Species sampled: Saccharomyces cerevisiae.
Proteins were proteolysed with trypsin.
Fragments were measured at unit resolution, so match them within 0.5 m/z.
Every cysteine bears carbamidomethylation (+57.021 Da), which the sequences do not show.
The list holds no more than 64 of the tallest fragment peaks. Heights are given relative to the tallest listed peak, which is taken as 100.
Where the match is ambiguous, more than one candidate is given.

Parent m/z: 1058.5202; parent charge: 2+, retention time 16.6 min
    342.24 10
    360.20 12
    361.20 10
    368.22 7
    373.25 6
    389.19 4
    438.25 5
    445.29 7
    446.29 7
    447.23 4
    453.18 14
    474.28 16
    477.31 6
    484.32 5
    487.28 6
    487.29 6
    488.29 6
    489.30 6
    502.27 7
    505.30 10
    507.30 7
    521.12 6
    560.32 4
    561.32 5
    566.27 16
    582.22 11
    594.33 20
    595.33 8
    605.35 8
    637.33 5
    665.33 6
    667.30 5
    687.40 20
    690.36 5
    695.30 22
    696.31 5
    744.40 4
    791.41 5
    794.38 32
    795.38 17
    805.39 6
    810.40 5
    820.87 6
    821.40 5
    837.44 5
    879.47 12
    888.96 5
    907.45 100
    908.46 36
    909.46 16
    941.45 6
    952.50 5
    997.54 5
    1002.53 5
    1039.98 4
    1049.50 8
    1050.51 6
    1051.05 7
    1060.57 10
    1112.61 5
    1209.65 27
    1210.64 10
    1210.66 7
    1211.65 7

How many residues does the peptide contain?
The peptide has 18 residues.

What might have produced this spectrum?
IVEYCELPPEAQSINPEK
Conf.: 99%
Competing matches: -

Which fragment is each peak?
342.24 -> b3 | 373.25 -> y3 | 477.31 -> a4 | 505.30 -> b4 | 605.35 -> y11 2+ | 637.33 -> a5 | 665.33 -> b5 | 687.40 -> y6 | 794.38 -> b6 | 795.38 -> b6 iso1 | 879.47 -> a7 | 907.45 -> b7 | 908.46 -> b7 iso1 | 952.50 -> y16 2+ | 997.54 -> y9-H2O | 1049.50 -> prec-H2O 2+ | 1112.61 -> y10 | 1209.65 -> y11 | 1210.64 -> y11 iso1

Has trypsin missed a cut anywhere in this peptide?
No.